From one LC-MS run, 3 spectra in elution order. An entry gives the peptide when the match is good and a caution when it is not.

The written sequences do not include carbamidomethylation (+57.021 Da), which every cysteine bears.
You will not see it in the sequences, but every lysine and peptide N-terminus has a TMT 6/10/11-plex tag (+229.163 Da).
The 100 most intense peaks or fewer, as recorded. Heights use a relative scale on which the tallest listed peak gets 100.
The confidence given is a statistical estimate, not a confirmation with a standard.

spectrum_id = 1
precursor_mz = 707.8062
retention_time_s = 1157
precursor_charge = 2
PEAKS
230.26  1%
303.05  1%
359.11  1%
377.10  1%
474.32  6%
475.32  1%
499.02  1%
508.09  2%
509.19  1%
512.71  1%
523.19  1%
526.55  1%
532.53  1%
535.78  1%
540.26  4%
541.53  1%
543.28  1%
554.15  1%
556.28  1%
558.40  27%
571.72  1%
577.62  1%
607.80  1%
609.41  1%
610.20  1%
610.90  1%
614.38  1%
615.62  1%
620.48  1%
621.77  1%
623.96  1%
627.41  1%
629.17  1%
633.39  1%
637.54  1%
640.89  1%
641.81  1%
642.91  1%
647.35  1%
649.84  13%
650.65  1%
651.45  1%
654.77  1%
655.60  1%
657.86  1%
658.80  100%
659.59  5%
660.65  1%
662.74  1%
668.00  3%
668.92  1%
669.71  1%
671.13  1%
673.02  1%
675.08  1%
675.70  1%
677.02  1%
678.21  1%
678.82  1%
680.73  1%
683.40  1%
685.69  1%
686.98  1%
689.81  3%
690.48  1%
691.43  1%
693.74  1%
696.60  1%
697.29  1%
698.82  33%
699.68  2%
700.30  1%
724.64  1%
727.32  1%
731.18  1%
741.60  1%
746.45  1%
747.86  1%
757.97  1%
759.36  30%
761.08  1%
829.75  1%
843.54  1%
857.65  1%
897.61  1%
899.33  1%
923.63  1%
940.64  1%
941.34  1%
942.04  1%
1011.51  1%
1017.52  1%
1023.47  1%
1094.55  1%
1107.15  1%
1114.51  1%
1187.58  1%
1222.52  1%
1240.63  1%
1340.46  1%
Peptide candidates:
1. EDSES(+79.97)PGTQR [high]
Theoretical neutral mass: 1413.5976 Da
Explained intensity: 73%
Protein's organism: Mus musculus
Neutral mass: 1413.598 Da
Order not fixed by the main ion series: E1-D2, S3-S5, P6-R10
Identified fragments:
mz,ion
474.32,b2
475.32,b2 iso1
540.26,y5-H2O
558.40,y5
658.80,prec-H3PO4++
698.82,prec-H2O++
759.36,b5-H3PO4

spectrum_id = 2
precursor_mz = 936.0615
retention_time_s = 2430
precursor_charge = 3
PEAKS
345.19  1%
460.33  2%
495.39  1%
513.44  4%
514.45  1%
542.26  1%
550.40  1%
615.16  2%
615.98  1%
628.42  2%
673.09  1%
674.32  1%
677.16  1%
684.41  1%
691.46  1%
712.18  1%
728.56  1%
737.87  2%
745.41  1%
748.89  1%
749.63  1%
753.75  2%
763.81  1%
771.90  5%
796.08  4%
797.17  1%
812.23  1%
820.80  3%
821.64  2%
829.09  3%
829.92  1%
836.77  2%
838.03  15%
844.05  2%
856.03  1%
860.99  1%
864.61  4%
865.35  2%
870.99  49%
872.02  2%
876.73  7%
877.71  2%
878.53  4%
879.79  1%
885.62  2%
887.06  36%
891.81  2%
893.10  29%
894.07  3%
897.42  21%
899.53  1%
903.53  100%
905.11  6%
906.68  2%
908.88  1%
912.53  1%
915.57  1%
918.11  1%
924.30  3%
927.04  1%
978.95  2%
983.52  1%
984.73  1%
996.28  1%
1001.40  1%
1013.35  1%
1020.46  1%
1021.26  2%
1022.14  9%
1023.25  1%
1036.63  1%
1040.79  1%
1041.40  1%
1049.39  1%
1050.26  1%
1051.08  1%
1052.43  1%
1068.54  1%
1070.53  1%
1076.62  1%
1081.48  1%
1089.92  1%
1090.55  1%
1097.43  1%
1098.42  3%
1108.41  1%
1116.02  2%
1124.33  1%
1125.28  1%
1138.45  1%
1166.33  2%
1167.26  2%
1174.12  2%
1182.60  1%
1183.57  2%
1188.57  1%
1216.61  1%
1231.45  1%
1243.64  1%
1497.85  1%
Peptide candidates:
1. DDS(+79.97)HSAEDS(+79.97)EDEKDDHK [moderate]
2. DDSHS(+79.97)AEDS(+79.97)EDEKDDHK [very low]
Protein's organism: Mus musculus
Neutral mass: 2805.163 Da
Identified fragments under the best match:
mz,ion
513.44,y2
514.45,y2 iso1
771.90,y9-H3PO4++
820.80,y9++
878.53,y10++
903.53,prec-H3PO4+++
1022.14,y13++
1098.42,b15-H3PO4++

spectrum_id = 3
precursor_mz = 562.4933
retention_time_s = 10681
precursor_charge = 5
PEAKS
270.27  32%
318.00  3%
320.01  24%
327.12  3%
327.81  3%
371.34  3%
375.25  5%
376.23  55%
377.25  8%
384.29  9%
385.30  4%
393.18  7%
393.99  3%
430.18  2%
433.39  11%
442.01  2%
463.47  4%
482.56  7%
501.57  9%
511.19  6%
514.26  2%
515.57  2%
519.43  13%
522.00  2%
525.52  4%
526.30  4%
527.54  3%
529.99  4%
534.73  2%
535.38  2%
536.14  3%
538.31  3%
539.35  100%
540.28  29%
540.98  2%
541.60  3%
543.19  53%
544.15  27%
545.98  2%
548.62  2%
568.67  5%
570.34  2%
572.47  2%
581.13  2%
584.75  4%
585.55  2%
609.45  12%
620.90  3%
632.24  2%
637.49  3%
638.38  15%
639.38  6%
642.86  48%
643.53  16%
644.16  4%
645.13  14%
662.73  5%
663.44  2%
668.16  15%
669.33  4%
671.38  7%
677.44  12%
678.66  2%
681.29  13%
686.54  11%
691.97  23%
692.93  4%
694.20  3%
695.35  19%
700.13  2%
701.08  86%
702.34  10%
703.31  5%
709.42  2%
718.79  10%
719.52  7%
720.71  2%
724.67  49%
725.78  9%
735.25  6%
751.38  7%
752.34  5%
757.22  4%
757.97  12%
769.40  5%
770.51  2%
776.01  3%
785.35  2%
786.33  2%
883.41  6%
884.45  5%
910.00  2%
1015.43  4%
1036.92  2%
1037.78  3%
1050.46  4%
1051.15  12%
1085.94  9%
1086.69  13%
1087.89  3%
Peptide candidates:
1. IGS(+79.97)TTNPFLDIPHDPNAAVYK [low]
2. IGST(+79.97)TNPFLDIPHDPNAAVYK [very low]
3. IGSTT(+79.97)NPFLDIPHDPNAAVYK [very low]
Protein's organism: Mus musculus
Neutral mass: 2807.430 Da
Identified fragments under the best match:
mz,ion
270.27,y2++
320.01,y3++
376.23,y1
377.25,y1 iso1
539.35,y2
540.28,y2 iso1
543.19,prec-H3PO4^5
570.34,b4-H3PO4
638.38,y3
639.38,y3 iso1
642.86,y15+++
668.16,b4
709.42,y4
751.38,b5-H2O
769.40,b5
770.51,b5 iso1
883.41,b6
1036.92,b18-H3PO4++
1085.94,b18++

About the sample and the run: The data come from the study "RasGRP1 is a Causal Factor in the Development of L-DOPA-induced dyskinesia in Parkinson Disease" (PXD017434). The sample analysed here came from Mus musculus. The study asks how striatal RasGRP1 contributes to L-DOPA-induced dyskinesia in a 6-hydroxydopamine lesioned mouse model of Parkinson disease. Striatum from wild type and RasGRP1 knockout mice treated with L-DOPA was analysed by TMT-labelled phosphoproteomics, with both genotypes multiplexed in each plex. Proteins were cut into peptides with trypsin. For these measurements the instrument was Orbitrap Fusion and fragmentation was done by CID. Fragments were measured at unit resolution, so match them within 0.5 m/z.